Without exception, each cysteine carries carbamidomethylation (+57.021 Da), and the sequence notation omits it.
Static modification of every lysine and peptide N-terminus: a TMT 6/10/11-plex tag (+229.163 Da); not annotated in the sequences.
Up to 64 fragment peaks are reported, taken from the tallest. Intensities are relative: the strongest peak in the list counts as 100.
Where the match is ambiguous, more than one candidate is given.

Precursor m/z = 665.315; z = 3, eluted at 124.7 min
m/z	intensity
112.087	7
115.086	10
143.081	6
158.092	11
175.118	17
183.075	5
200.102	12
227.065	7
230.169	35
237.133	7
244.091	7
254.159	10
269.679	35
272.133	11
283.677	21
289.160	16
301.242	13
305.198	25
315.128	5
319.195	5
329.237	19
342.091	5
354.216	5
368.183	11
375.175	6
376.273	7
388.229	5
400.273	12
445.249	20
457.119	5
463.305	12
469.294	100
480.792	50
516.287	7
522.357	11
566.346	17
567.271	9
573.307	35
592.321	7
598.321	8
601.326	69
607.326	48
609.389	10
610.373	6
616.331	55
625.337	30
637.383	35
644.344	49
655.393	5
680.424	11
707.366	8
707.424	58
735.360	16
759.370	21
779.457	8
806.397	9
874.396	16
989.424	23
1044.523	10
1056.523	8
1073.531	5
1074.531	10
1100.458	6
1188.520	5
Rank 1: VAS[Phospho]PAAAQDDDAGAGVGGR - 99%
Mods: phosphorylation on S3
Chemical formula: C75[13C]4H130N24[15N]O33P
Matched intensity: 50%
Backbone bonds with an ion: 15 of 18
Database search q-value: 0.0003
Neutral mass: 1992.923 Da
Stretches of unproven order: P4-A5, A7-Q8
Fragment ions: 175.118: y1 +R | 289.160: y3 +GG | 388.229: y4 +V | 445.249: y5 +G | 516.287: y6 +A | 573.307: y7 +G | 644.344: y8 +A | 759.370: y9 +D | 874.396: y10 +D | 989.424: y11 +D | 1188.520: y13 +AQ | 329.237: b1 +V | 400.273: b2 +A | 567.271: b3 +S[Phospho] | 735.360: b5 +PA | 806.397: b6 +A | 158.092: y1-NH3 | 272.133: y3-NH3 | 1100.458: y12-NH3 | 469.294: b3-H3PO4 | 566.346: b4-H3PO4 | 637.383: b5-H3PO4 | 779.457: b7-H3PO4 | 301.242: a1 | 707.366: a5 | 115.086: internal-AA-CO | 143.081: internal-AA | 200.102: internal-AQ | 244.091: internal-QD | 315.128: internal-AQD | 112.087: imm. R-NH3 | 230.169: tag ion

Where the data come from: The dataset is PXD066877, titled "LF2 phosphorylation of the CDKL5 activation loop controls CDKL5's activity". Origin (species): Chlamydomonas reinhardtii. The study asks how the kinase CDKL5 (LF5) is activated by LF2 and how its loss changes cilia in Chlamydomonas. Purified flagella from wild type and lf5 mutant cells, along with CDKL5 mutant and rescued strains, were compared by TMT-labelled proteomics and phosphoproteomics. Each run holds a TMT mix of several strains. Conditions of this sample: method: TMT 6-plex, Q Exactive Plus. Protease used: trypsin. The fragments were produced by HCD.